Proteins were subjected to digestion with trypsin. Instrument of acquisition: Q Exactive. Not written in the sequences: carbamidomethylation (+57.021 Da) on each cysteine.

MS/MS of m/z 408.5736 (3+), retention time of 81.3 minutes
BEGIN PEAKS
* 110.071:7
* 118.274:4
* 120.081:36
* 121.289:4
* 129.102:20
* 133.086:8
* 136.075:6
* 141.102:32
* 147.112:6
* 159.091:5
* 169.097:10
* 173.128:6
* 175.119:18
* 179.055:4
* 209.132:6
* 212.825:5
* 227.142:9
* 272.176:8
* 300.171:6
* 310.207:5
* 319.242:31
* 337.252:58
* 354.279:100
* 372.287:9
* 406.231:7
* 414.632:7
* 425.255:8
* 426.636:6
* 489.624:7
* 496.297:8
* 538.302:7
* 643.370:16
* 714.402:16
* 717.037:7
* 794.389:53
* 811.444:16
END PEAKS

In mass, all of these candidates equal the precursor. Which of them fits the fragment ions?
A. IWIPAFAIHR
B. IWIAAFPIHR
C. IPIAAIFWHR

Option: A; peptide: IWIPAFAIHR. The matched b and y ions number 8 for A, 5 for B and 1 for C.

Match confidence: secure
Peak labels: 110.071: immonium H; 120.081: immonium F; 159.091: immonium W; 175.119: y1; 272.176: a2; 300.171: b2; 406.231: y7^2; 425.255: y3; 496.297: y4; 643.370: y5; 714.402: y6; 811.444: y7